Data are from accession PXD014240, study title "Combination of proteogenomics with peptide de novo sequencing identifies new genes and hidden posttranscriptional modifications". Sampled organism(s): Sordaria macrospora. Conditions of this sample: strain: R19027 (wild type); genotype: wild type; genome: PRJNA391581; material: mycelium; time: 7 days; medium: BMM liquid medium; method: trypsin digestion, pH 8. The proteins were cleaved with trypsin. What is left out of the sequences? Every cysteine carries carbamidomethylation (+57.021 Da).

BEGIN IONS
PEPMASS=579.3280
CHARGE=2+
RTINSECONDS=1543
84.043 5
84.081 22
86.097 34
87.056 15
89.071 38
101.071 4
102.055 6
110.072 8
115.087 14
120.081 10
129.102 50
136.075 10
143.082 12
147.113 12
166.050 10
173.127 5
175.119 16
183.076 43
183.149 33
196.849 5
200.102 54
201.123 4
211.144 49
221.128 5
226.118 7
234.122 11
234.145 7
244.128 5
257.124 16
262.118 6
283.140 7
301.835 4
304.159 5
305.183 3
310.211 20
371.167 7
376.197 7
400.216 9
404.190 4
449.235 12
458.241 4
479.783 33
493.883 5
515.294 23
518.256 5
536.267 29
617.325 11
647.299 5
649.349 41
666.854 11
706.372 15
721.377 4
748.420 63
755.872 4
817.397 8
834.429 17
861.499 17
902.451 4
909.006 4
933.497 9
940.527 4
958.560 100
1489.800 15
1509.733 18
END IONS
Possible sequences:
1. AQPLVLSSTNK - confident, 99%
PTMs: none
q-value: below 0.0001
Protein: Uncharacterized protein (SMACR_08992, A0A8S9A4I6)
Species: Sordaria macrospora
Order not shown by the fragments: A1-Q2, S8-N10
Peaks accounted for: 147.11 = y1, 449.24 = y4, 536.27 = y5, 649.35 = y6, 748.42 = y7, 861.50 = y8, 958.56 = y9, 479.78 = y9(2+), 200.10 = b2, 129.10 = y1-H2O, 244.13 = y2-NH3, 518.26 = y5-H2O, 183.08 = b2-NH3, 173.13 = internal-LS-CO, 183.15 = internal-PL-CO, 201.12 = internal-LS, 211.14 = internal-PL, 226.12 = internal-QP, 310.21 = internal-PLV, 84.08 = Imm-K-NH3, 86.10 = Imm-L/I, 87.06 = Imm-N, 101.07 = Imm-Q